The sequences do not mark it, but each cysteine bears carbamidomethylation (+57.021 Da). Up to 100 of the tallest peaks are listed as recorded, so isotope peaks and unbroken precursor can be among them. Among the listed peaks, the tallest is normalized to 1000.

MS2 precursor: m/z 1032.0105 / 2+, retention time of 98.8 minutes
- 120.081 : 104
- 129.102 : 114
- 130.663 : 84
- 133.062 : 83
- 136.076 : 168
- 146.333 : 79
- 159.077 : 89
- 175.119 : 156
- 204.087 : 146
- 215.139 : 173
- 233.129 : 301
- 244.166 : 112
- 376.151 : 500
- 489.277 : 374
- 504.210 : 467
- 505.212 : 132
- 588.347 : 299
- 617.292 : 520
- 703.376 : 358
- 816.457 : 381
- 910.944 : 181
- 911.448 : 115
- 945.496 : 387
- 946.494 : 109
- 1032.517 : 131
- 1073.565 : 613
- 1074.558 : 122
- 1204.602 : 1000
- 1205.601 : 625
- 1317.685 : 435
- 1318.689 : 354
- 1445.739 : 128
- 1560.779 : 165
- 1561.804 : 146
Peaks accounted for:
175.119: y(1)
489.277: y(4)
588.347: y(5)
703.376: y(6)
816.457: y(7)
945.496: y(8)
1073.565: y(9)
1204.602: y(10)
1317.685: y(11)
1445.739: y(12)
1560.779: y(13)
910.944: y(15)^2
215.139: a(2)
376.151: internal PYD
504.210: internal PYDQ
617.292: internal PYDQL
136.076: Y immonium
505.212: internal PYDQ 13C
911.448: y(15)^2 13C
946.494: y(8) 13C
1205.601: y(10) 13C
1318.689: y(11) 13C
Putative peptide: ELPYDQLMQELDVTNVR
Certainty: secure, 99%
Alternatives: -
Molecular formula: C89H143N23O31S; Monoisotopic mass: 2062.0041 Da; Error: +1.1 ppm; Bonds covered: 12 of 16; From protein: PCI domain-containing protein (LOC101258190, A0A3Q7F3X6); Residues: 109-125; Taxon: Solanum lycopersicum; Neutral mass: 2062.006 Da

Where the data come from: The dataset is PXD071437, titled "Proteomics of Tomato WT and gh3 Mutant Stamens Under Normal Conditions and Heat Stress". Source species: Solanum lycopersicum. Sample conditions: strain: Micro-Tom; material: stamens from 10 mm floral buds. Enzyme used for proteolysis: trypsin. Tandem mass spectra were obtained on Q Exactive.